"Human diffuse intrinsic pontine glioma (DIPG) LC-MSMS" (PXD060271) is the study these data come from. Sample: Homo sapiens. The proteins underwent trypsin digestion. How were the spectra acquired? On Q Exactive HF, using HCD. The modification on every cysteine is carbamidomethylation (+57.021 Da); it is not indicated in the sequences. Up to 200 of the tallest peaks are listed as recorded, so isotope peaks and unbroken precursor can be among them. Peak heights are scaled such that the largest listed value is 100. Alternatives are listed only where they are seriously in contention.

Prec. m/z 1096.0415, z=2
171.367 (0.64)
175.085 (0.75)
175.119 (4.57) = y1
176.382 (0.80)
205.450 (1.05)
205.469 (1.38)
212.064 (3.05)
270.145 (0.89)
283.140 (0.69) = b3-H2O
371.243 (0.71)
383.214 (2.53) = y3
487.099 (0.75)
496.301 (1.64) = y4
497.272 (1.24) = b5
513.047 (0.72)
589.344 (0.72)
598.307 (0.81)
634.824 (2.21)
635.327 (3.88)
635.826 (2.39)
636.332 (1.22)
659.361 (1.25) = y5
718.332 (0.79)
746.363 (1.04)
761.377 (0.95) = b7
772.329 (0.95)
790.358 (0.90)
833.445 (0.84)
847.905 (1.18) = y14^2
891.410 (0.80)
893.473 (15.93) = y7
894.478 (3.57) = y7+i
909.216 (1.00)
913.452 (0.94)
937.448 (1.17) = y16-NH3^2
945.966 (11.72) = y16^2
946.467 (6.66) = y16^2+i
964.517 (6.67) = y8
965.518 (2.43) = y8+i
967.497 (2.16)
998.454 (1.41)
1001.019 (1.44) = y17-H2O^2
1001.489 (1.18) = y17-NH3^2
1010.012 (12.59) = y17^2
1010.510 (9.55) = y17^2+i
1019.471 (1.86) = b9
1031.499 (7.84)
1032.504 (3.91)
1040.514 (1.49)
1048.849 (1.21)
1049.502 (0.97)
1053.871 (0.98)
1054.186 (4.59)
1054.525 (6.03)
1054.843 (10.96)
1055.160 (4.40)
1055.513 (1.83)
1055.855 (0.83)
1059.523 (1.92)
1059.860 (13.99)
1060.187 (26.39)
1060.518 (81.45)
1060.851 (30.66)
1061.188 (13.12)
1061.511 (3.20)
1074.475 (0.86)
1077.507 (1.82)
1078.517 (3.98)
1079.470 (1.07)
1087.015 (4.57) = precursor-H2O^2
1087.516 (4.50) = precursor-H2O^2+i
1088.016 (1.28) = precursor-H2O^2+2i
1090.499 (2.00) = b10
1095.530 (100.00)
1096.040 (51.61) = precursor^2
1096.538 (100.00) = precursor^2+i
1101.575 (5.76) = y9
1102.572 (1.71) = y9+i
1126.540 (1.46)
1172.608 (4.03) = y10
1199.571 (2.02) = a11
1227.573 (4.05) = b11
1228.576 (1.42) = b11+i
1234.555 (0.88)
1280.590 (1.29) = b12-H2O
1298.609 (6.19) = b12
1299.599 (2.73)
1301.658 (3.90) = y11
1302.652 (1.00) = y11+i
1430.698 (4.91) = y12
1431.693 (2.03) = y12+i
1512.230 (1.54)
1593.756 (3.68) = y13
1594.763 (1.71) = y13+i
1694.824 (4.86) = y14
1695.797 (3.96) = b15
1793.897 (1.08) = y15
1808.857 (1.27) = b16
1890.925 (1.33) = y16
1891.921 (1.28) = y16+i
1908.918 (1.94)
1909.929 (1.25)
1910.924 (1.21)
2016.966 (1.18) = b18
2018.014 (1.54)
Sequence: GDKPVTYEEAHAPHYIAHR
P(correct): 99%
Precursor error: +3.6 ppm; Explained intensity: 46%; Organism: Homo sapiens; Neutral mass: 2190.068 Da